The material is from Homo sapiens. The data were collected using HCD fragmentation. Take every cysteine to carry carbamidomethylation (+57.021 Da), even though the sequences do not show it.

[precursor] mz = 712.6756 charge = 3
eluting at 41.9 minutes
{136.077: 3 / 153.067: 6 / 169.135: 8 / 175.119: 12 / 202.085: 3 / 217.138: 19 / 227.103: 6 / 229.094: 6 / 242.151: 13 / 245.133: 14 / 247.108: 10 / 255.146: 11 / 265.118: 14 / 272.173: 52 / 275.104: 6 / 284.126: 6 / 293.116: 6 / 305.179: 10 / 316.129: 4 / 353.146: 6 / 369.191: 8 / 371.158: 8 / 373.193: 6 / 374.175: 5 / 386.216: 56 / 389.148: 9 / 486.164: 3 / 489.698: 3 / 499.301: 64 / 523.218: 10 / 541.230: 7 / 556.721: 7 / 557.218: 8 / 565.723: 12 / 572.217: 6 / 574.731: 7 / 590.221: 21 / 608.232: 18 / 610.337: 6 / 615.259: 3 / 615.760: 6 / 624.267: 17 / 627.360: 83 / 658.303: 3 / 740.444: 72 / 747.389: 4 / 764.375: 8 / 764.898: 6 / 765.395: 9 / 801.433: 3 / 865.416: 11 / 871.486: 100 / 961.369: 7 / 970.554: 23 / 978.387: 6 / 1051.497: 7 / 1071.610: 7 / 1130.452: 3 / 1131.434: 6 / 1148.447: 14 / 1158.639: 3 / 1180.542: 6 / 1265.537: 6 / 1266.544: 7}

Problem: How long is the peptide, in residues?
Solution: 19 amino acid residues.

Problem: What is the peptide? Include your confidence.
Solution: {"EYNNSPEGSSTVMLQLNPR": "99%"}

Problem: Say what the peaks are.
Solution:
871.49	y7
627.36	y5
740.44	y6
499.30	y4
386.22	y3
272.17	y2
970.55	y8
590.22	b5-H2O
217.14	ML-CO internal
608.23	b5
265.12	a2
1148.45	b11-H2O
245.13	ML internal
242.15	LQ internal
175.12	y1
255.15	y2-NH3
765.40	y14^2 M+1
389.15	b3-H2O
371.16	SPEG internal
369.19	y3-NH3
1071.61	y9
1266.54	b12 M+1
610.34	y5-NH3
284.13	PEG internal
293.12	b2
373.19	MLQ internal
1265.54	b12
978.39	b9
229.09	NN internal
275.10	b2-H2O
227.10	PE internal
764.90	y14^2
316.13	NNS internal
136.08	imm Y
1158.64	y10
202.09	NS internal